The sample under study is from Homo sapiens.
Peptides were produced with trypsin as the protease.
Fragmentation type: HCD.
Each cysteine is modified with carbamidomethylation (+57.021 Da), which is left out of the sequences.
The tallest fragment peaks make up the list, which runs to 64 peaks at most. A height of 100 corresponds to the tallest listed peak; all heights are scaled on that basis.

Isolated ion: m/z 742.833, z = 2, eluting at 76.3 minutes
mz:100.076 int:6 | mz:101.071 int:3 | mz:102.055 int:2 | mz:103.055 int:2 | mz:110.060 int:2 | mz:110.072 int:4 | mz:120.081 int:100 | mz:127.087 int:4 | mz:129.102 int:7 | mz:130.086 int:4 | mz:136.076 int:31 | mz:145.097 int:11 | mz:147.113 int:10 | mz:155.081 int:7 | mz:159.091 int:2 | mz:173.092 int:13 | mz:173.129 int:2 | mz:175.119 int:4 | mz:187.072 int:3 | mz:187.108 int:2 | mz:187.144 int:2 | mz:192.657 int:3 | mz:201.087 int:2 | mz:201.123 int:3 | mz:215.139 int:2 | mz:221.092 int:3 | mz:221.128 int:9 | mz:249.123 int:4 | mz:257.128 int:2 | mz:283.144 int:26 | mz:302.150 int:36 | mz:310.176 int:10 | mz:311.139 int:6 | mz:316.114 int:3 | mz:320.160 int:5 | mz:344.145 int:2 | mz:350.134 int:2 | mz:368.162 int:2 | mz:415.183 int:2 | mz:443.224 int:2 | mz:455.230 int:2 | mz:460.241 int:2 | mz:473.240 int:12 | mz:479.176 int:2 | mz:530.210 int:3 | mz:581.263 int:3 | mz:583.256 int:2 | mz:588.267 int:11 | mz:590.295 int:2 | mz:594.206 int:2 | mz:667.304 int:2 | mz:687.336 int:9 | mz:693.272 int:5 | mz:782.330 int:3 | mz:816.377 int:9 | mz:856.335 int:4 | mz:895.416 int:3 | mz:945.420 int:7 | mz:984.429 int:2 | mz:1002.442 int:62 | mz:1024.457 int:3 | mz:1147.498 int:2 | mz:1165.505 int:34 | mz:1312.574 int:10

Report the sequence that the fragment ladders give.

The neutral mass of the precursor (m/z 742.833, 2+) is 1483.651 Da.

From a start of water plus a proton (19.018), the y ions read from the C-terminal end:
y1 147.113: +128.095 = K
y2 310.176: +163.063 = Y
y3 473.240: +163.064 = Y
y4 588.267: +115.027 = D
y5 687.336: +99.069 = V
y6 816.377: +129.041 = a gap consistent with E
y7 945.420: +129.043 = E
y8 1002.442: +57.022 = G
y9 1165.505: +163.063 = Y
y10 1312.574: +147.069 = F
How far from the last y ion to MH+? 172.08 = a gap consistent with A + T

The b-ion series, read from the N-terminus, with a start of 1.007 (one proton):
b2 173.092: +172.085 = a gap consistent with A + T
b3 320.160: +147.068 = F

These singly charged ions give only part of the sequence: (172.085 Da)FYGE(129.041 Da)VDYYK.

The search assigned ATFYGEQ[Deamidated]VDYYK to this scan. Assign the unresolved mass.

The gap of 172.085 is AT, calculated 172.085.
The gap of 129.041 is Q[Deamidated], calculated 129.043.
Total: 1483.651 Da calculated, 1483.651 Da from the precursor.

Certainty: secure, 99%
Labelled peaks: 102.055 [Imm-E], 120.081 [Imm-F], 129.102 [y1-H2O], 130.086 [y1-NH3], 136.076 [Imm-Y], 145.097 [a2], 147.113 [y1], 155.081 [b2-H2O], 173.092 [b2], 187.072 [internal GE], 221.092 [internal YG], 221.128 [internal TF-CO], 249.123 [internal TF], 283.144 [internal FY-CO], 302.150 [b3-H2O], 310.176 [y2], 311.139 [internal FY], 316.114 [internal GEQ[Deamidated]], 320.160 [b3], 344.145 [internal Q[Deamidated]VD], 350.134 [internal YGE], 368.162 [internal FYG], 415.183 [internal GEQ[Deamidated]V], 455.230 [y3-H2O], 473.240 [y3], 479.176 [internal YGEQ[Deamidated]], 583.256 [y9++], 588.267 [y4], 687.336 [y5], 816.377 [y6], 945.420 [y7], 984.429 [y8-H2O], 1002.442 [y8], 1147.498 [y9-H2O], 1165.505 [y9], 1312.574 [y10]